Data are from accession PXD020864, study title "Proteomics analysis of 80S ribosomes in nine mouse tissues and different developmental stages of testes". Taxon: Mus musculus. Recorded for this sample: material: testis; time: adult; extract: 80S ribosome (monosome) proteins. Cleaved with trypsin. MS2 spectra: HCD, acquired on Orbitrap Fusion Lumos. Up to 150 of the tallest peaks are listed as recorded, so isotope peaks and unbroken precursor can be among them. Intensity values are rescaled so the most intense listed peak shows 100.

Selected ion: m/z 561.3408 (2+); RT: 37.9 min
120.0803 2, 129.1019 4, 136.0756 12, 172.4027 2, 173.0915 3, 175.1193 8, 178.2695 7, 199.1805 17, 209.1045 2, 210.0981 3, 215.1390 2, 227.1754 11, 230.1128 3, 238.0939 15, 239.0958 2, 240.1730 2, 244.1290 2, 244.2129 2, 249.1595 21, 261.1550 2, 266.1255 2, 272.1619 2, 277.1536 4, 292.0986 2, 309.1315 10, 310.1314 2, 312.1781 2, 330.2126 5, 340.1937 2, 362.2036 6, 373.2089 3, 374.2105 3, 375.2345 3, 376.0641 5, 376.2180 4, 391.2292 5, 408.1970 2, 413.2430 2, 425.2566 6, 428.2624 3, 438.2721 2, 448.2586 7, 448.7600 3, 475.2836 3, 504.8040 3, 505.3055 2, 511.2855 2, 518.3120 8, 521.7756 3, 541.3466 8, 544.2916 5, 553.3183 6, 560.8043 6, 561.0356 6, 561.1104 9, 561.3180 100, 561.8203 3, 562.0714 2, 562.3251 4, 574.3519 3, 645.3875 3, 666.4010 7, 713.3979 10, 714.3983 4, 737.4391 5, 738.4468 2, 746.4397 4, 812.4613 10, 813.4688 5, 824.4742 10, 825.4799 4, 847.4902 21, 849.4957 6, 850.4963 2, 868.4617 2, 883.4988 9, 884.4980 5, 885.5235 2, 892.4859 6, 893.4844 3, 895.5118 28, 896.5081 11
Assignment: LLASALQIHR 99%
Chemical formula: C50H88N16O13
Theoretical neutral mass: 1120.6717 Da
Intensity explained: 26%
Protein: Ectonucleoside triphosphate diphosphohydrolase 2 (Entpd2, O55026)
Location: 252-261
Residues the ladder does not order: none
Matched peaks: y1 (175.1193); y2 (312.1781); y3 (425.2566); y4 (553.3183); y5 (666.4010); y6 (737.4391); y7 (824.4742); y8 (895.5118); y8++ (448.2586); y9++ (504.8040); b2 (227.1754); b5-H2O (438.2721); a2 (199.1805); int(ASA) (230.1128); int(LAS) (272.1619); y8++ 13C (448.7600); y9++ 13C (505.3055); y6 13C (738.4468); y7 13C (825.4799); y8 13C (896.5081)
Another precursor seems to contribute: YLTTAVITNK/2 at m/z 562.32, with y2 (261.1550); b2 (277.1536); y3 (362.2036); y5 (574.3519); y7 (746.4397); y8 (847.4902)